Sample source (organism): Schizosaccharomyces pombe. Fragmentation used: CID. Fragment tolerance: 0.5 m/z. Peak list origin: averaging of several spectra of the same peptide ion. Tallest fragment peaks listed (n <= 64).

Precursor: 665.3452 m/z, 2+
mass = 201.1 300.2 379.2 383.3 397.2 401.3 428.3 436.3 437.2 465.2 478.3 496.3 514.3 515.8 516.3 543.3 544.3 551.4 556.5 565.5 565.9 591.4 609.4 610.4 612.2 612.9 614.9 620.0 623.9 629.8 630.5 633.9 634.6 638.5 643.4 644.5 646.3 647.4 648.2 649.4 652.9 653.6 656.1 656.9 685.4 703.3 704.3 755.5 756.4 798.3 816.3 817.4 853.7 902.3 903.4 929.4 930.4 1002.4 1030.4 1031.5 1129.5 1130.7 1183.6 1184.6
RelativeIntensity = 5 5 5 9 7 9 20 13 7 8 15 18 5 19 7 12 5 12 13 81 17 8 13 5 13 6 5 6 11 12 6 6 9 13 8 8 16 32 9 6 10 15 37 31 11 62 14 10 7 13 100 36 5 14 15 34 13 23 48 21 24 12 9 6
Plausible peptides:
  TVVTILC[Carbamidomethyl]DSGHK, confident
Formula: C56H96N16O19S
Share of listed intensity explained: 63%
Residues whose order the peaks leave open: S9-H11
Ions assigned:
b2 201.1
b3 300.2
b4-H2O 383.3
b4 401.3
y4 428.3
y8²⁺ 465.2
b5-H2O 496.3
b5 514.3
y9²⁺ 515.8
y5 543.3
y5 isotope 544.3
y10²⁺ 565.5
b6-H2O 609.4
b6-H2O isotope 610.4
y11²⁺ 614.9
precursor-H2O²⁺ 656.1
y6 703.3
y6 isotope 704.3
y7-H2O 798.3
y7 816.3
y7 isotope 817.4
b8 902.3
y8 929.4
y8 isotope 930.4
y9 1030.4
y9 isotope 1031.5
y10 1129.5
y10 isotope 1130.7
b11 1183.6
b11 isotope 1184.6